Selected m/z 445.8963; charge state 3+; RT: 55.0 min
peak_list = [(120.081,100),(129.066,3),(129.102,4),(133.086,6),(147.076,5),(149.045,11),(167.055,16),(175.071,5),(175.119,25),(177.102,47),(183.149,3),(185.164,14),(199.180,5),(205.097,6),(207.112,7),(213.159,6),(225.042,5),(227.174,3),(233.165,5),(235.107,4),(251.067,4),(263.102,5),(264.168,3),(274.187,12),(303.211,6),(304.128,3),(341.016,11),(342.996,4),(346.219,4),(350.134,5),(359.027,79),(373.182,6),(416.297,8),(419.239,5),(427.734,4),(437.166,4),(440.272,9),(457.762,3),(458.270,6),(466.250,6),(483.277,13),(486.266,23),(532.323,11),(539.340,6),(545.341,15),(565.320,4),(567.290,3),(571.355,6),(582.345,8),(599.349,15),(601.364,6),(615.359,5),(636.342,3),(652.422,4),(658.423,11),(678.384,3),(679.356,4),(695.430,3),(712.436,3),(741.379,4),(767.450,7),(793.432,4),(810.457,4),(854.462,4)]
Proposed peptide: GFSSFDLVHK(carb)R
Posterior probability: 0.90
Other candidates: -
Mods: carbamylation on K10; Molecular formula: C60H90N18O17; Error: -4.5 ppm; Explained intensity: 36%; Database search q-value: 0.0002; From protein: EFHC1 protein (PTSG_07611, F2UH95)
Labelled peaks: imm(F) (120.081); y1 (175.119); a2 (177.102); b2 (205.097); y2 (346.219); SFD internal (350.134); SSFD internal (437.166); y3-NH3 (466.250); y3 (483.277); y4-NH3 (565.320); y4 (582.345); y5 (695.430); y6-NH3 (793.432); y6 (810.457)

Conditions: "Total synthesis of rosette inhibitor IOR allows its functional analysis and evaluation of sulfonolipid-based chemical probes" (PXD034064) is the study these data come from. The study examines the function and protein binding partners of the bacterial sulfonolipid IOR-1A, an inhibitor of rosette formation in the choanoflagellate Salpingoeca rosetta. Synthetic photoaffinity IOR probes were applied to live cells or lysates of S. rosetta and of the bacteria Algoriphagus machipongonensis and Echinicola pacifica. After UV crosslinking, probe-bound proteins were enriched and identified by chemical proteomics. Proteins were subjected to digestion with trypsin.